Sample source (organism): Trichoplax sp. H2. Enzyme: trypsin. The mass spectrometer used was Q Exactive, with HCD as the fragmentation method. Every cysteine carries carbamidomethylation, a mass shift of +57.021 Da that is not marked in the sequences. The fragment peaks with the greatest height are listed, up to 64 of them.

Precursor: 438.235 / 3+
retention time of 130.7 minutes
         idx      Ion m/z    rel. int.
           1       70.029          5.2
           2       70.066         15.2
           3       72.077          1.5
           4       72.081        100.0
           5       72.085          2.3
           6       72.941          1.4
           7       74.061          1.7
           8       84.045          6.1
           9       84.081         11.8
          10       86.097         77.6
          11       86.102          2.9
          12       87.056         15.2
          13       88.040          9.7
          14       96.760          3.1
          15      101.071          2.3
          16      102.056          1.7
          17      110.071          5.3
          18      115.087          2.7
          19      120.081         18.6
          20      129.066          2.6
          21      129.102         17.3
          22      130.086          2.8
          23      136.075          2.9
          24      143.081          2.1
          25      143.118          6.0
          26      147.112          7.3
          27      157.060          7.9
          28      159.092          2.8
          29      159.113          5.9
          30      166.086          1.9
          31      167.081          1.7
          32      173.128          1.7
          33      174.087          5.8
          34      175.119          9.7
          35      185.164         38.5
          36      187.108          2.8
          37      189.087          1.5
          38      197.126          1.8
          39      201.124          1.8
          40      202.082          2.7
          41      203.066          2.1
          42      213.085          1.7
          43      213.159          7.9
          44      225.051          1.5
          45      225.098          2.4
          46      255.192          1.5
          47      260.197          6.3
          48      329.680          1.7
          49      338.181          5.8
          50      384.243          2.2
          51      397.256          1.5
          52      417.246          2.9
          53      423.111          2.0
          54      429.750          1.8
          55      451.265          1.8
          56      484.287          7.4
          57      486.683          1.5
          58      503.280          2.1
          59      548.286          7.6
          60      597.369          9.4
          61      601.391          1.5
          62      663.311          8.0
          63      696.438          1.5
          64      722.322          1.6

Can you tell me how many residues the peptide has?
Length: 13 residues.

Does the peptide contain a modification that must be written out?
The answer is no.

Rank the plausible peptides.
NSSDAAAVLSHLK (0.99)

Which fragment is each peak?
immonium V at 72.081; immonium L/I at 86.097; int. VL-CO at 185.164; y1-H2O+ at 129.102; a1+ at 87.056; immonium K-NH3 at 84.081; immonium D at 88.040; y5+ at 597.369; int. VL at 213.159; y4+ at 484.287; y1+ at 147.112; y2+ at 260.197; int. LSH at 338.181; a2+ at 174.087; immonium H at 110.071; y1-NH3+ at 130.086; b2+ at 202.082; int. AA-CO at 115.087; int. SH at 225.098; y7++ at 384.243; int. AA at 143.081; int. SD at 203.066; int. LS at 201.124; int. LSHL at 451.265; int. LS-CO at 173.128; y1++ at 74.061; y3+ at 397.256; y6+ at 696.438

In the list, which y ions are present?
y1, y2, y3, y4, y5, y6 and y7.

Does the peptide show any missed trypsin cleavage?
There are none.

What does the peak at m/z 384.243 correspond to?
At m/z 384.243: y7++, corresponding to the last 7 residues (AVLSHLK), charge 2+.